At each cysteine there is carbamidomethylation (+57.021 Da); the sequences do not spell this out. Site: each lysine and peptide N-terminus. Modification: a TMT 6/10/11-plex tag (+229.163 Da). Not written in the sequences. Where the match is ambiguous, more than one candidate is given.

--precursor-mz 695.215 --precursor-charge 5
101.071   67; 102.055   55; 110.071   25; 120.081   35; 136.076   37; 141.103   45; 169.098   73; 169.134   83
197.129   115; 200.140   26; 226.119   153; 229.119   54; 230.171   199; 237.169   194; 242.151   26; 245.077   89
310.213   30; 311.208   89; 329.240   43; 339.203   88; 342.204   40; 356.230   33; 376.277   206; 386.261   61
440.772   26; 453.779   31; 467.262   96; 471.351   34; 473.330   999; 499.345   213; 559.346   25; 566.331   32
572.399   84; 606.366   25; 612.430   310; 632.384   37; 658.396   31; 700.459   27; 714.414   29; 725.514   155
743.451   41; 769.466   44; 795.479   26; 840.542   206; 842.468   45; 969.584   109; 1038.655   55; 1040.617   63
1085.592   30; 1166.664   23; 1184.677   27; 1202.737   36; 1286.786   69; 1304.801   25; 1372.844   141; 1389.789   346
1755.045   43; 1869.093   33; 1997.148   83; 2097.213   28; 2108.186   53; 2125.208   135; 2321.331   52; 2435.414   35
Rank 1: VGILLDEASGVNKNQQPVLPAGLQVPK, 0.99
Formula: C148[13C]12H270N37[15N]3O44
Calculated mass: 3471.0433 Da
Intensity explained: 78%
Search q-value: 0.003
Protein's organism: Homo sapiens
Order not fixed by the main ion series: S9-G10, V11-K13, P17-V18, P20-L23
Interpreted peaks: imm. Q 101.071 | imm. E 102.055 | internal PA-CO 141.103 | internal PA 169.098 | internal PV-CO 169.134 | internal PV 197.129 | internal QP 226.119 | internal LD 229.119 | intact tag 230.171 | y2^2 237.169 | internal LQ 242.151 | internal DE 245.077 | internal PVL 310.213 | b1 329.240 | internal LPAG 339.203 | internal LLD 342.204 | y1 376.277 | b2 386.261 | internal PAGLQ 467.262 | a3 471.351 | y2 473.330 | b3 499.345 | internal PAGLQV 566.331 | y3 572.399 | b4 612.430 | y4 700.459 | internal NKNQ 714.414 | b5 725.514 | b6 840.542 | b7 969.584 | y8 1038.655 | b8 1040.617 | b10-H2O 1166.664 | b10 1184.677 | b13 1755.045 | b14 1869.093 | b15 1997.148 | a16 2097.213 | b16-NH3 2108.186 | b16 2125.208 | b18 2321.331

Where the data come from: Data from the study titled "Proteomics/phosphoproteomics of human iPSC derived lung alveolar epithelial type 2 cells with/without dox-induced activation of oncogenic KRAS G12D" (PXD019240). Sample origin: Homo sapiens. Conditions of this sample: strain: iPSC line with NKX2-1 GFP and SFTPC tdTomato reporters; material: iPSC-derived alveolar epithelial type 2 cells; genotype: doxycycline-inducible KRAS G12D in AAVS1; extract: whole proteome; tmt mix: doxycycline vs vehicle. The sample was digested using trypsin. The measurements were made on Q Exactive HF-X. The software merged each recognised isotope cluster into one peak at charge 1.